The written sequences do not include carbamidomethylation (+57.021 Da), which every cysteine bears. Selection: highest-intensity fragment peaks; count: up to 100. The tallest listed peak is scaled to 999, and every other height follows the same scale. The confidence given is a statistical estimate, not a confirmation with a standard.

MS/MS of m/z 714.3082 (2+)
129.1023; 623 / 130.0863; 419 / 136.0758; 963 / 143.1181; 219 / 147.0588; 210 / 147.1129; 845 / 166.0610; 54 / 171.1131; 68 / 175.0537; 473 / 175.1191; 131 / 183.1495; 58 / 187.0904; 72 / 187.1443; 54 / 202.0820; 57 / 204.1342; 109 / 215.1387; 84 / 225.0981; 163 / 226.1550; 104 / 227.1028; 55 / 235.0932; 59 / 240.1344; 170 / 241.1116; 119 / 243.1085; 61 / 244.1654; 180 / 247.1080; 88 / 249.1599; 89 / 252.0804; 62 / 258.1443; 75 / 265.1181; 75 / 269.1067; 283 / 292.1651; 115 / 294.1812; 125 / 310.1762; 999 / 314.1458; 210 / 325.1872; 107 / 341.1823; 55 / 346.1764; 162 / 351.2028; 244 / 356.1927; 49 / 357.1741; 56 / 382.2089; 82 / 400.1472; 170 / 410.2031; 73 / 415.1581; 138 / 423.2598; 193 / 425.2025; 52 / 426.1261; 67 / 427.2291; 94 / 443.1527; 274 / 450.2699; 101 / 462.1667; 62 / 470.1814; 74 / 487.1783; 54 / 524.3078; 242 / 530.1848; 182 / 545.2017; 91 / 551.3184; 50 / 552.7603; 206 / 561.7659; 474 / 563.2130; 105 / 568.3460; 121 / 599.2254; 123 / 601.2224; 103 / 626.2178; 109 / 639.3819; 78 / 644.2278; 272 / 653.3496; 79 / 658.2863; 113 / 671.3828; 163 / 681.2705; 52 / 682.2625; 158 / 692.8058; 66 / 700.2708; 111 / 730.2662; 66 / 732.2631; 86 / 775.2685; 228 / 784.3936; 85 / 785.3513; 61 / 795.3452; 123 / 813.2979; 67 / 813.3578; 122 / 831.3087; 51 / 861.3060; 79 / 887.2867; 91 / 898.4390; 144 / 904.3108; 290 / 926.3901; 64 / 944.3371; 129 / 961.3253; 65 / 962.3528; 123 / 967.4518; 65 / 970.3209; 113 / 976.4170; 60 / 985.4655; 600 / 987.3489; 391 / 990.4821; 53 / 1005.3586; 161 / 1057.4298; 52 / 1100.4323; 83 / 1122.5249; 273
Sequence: (+43.01)-MMHSNMETLYK
Probability correct: 99%
Molecular formula: C59H94N16O19S3 | Precursor error: -1.7 ppm | Intensity explained: 62% | Cleavages seen: 10 of 10 | Protein: Protein diaphanous homolog 1 (DIAPH1, O60610) | Location: 1106-1116 | Observed mass: 1426.602 Da
Ion assignments:
y1-18	129.10
y1-17	130.09
immonium Y	136.08
a1	147.06
y1	147.11
b1	175.05
int(TL-28)	187.14
int(SN)	202.08
int(TL)	215.14
int(HS)	225.10
int(MH-28)	241.11
int(MH)	269.11
y2-18	292.17
y2	310.18
a3	415.16
y3	423.26
b3	443.15
int(SNME)	462.17
int(MHSN)	470.18
y4	524.31
b4	530.18
y9-18^2	552.76
y9^2	561.77
b5-18	626.22
b5	644.23
y5	653.35
b6	775.27
y6	784.39
b7-17	887.29
y7	898.44
b7	904.31
y8-18	967.45
y8	985.47
b8-18	987.35
b8	1005.36
b9-18	1100.43
y9	1122.52

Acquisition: Sampled organism(s): Homo sapiens. Conditions of this sample: clinical group: histologically normal; time: adult; material: CD4+ T cells; extract: basic reversed-phase peptide fractionation; method: basic reversed-phase fractionation, LTQ Orbitrap Elite; fraction: 07. Proteins were digested with trypsin. Fragmentation: HCD.